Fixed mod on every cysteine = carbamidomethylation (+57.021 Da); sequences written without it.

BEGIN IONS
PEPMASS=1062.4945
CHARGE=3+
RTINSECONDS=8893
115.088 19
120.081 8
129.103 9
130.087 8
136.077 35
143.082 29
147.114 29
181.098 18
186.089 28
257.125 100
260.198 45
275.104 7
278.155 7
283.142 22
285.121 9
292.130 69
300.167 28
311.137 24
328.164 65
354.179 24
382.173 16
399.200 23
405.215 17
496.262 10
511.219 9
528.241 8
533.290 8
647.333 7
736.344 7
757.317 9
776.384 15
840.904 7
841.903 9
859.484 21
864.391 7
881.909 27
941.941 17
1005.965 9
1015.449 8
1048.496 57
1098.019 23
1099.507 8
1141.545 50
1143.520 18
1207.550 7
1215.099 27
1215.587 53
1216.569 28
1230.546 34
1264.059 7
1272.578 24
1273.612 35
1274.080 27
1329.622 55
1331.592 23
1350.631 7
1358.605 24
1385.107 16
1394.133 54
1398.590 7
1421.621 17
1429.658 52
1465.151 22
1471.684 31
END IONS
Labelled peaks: a2 at 115.088; imm. F at 120.081; y1-18 at 129.103; y1-17 at 130.087; b2 at 143.082; y1 at 147.114; internal AN at 186.089; b3 at 257.125; y2 at 260.198; a4 at 300.167; b4-17 at 311.137; b4 at 328.164; b5-17 at 382.173; b5 at 399.200; b6-17 at 511.219; b6 at 528.241; y5 at 533.290; y6 at 647.333; b8 at 757.317; y7 at 776.384; y15^2 at 840.904; y19^2 at 1048.496; y20^2 at 1098.019; y21^2 at 1141.545; y22^2 at 1215.099; y23-17^2 at 1264.059; y23^2 at 1272.578; y24^2 at 1329.622; b14-18 at 1358.605; y25-18^2 at 1385.107; y25^2 at 1394.133; y26^2 at 1429.658; y27^2 at 1465.151
Call: AANAAENDFSVSQAEMSSRQAMLENASDIK (confidence 0.99)
Molecular formula: C129H209N39O51S2
Precursor mass error: +6.8 ppm
Source protein: ATP-binding cassette sub-family F member 1 (ABCF1, Q8NE71)
Residues: 276-305
Precursor neutral mass: 3184.462 Da

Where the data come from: Source species: Homo sapiens. Experimental condition: method: Q Exactive, LC-MS/MS. Proteins were proteolysed with trypsin. For these spectra the fragmentation method was HCD.